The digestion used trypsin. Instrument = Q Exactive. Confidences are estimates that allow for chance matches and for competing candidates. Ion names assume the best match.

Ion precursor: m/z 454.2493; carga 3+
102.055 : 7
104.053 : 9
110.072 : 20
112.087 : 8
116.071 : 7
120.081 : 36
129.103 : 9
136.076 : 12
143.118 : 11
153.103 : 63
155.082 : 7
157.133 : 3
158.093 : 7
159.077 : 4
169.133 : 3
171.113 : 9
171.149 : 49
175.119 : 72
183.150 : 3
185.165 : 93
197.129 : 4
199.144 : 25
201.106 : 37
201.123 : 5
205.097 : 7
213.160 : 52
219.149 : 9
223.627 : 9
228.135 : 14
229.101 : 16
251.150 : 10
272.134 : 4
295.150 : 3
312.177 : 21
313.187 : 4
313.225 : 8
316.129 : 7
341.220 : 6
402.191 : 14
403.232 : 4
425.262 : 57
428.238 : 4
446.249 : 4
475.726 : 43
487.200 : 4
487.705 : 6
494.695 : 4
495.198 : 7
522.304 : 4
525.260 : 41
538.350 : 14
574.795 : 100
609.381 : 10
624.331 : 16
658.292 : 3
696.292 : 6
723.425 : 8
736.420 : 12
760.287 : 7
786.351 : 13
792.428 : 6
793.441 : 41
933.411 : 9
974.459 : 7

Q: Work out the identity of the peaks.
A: [(112.087, "Imm-R-NH3"), (120.081, "Imm-F"), (158.093, "y1-NH3"), (171.149, "internal-VV-CO"), (175.119, "y1"), (185.165, "a2"), (199.144, "internal-VV"), (205.097, "internal-FG"), (213.160, "b2"), (223.627, "y3^2"), (272.134, "y2-H2O"), (402.191, "y8^2"), (403.232, "internal-VVFG"), (428.238, "y3-H2O"), (446.249, "y3"), (475.726, "y9^2"), (525.260, "y10^2"), (574.795, "y11^2"), (624.331, "y12^2"), (658.292, "y6-NH3"), (786.351, "y8-NH3"), (933.411, "y9-NH3")]

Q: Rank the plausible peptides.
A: IVVVFGAGGDRDR, probability 0.99

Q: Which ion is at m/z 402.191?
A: That peak, m/z 402.191, is y8^2: the last 8 residues (GAGGDRDR), charge 2+.

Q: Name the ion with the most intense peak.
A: You are looking at y11^2 at m/z 574.795, which corresponds to the last 11 residues (VVFGAGGDRDR), charge 2+.

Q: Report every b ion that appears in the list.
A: b2.